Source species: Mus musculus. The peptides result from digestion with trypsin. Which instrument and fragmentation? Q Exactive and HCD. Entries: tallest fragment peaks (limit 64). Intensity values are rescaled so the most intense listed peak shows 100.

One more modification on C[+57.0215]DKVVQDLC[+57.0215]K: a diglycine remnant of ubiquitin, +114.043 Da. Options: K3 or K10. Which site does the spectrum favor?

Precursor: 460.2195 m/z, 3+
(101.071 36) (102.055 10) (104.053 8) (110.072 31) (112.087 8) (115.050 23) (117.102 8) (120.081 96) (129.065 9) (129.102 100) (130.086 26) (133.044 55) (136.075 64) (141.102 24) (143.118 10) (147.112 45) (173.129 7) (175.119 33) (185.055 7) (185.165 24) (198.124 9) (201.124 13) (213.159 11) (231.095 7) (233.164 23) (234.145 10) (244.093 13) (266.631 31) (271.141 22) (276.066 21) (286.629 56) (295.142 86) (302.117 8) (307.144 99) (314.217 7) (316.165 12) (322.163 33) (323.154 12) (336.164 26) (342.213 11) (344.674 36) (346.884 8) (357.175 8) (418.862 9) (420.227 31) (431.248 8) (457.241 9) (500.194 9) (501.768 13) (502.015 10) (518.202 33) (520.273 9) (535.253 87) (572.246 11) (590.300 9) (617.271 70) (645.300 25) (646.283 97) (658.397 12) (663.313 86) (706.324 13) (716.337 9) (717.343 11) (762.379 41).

It is on K3, making the peptide C[+57.0215]DK[+114.0429]VVQDLC[+57.0215]K. K3, not K10, is consistent with y2 at 307.144, y4 at 535.253 and y5 at 663.313.

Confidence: near certain, 99%
Ions assigned:
mz,ion
101.071,imm Q
129.102,y1-18
130.086,y1-17
133.044,a1
147.112,y1
244.093,QD internal
276.066,b2
307.144,y2
314.217,K[+114.0429]V-28 internal
323.154,y5-18^2
342.213,K[+114.0429]V internal
357.175,QDL internal
420.227,y3
457.241,DK[+114.0429]V internal
500.194,b3-18
518.202,b3
535.253,y4
617.271,b4
645.300,y5-18
646.283,y5-17
663.313,y5
716.337,b5
762.379,y6